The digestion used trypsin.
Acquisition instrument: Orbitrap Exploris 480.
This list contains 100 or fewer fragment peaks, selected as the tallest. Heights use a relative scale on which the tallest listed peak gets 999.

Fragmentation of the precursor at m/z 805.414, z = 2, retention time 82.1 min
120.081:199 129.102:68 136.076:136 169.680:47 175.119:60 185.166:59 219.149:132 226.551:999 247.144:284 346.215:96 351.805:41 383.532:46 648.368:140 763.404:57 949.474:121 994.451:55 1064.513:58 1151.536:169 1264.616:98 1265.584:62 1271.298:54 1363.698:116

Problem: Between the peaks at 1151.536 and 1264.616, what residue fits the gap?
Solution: They sit 113.080 apart, and that matches leucine or isoleucine (L/I) (residue mass 113.084).

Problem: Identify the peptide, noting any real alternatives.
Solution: FVVLSDWDGTITTR [confident, 99%]

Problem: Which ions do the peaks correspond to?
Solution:
175.119: y1+
648.368: y6+
763.404: y7+
949.474: y8+
1064.513: y9+
1151.536: y10+
1264.616: y11+
1363.698: y12+
247.144: b2+
346.215: b3+
219.149: a2+
120.081: imm(F)

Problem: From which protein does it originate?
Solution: Uncharacterized protein (FOMPIDRAFT_1022985, S8EC81, Fomitopsis schrenkii), residues 22 to 35.

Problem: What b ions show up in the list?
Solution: b2 and b3.

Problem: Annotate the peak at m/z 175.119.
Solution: Ion: y1+. m/z: 175.119. Corresponds to the last residue (R), charge 1+.

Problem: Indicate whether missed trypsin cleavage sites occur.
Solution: The peptide contains none.